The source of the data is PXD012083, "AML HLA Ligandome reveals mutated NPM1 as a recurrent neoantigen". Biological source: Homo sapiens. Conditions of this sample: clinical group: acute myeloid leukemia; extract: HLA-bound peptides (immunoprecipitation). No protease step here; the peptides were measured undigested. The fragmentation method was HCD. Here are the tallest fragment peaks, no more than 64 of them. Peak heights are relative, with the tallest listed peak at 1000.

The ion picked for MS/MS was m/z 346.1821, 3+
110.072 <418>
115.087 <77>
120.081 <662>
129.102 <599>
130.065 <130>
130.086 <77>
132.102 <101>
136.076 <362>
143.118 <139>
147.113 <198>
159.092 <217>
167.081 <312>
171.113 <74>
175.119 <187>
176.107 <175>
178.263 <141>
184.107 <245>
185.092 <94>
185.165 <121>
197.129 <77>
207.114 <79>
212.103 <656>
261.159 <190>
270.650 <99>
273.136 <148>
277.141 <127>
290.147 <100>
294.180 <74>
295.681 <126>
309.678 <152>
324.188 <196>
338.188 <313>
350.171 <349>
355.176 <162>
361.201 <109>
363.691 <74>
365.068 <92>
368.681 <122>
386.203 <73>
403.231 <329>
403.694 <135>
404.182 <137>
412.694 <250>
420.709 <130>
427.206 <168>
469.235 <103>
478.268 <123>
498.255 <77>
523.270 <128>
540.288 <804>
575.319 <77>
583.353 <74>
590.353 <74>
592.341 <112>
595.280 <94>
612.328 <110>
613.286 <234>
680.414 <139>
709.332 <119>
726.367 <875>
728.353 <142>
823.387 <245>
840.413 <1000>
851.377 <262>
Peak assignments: 840.413 is y6, 726.367 is y5, 540.288 is y4, 110.072 is imm H, 403.231 is y3, 823.387 is y6-NH3, 159.092 is imm W, 355.176 is y5-NH3²⁺, 420.709 is y6²⁺, 469.235 is y7²⁺, 132.102 is y1, 270.650 is y4²⁺, 197.129 is b2, 363.691 is y5²⁺, 386.203 is y3-NH3
Top hit: VPNWHRDL, very strong
PTMs: none | Elemental formula: C47H69N15O12 | Monoisotopic mass: 1035.5250 Da | Bond coverage: 6 of 7 | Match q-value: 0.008 | From protein: GTP-binding nuclear protein Ran (RAN, P62826) | Position in protein: 101-108 | Organism: Homo sapiens | Observed mass: 1035.524 Da | Order not shown by the fragments: R6-D7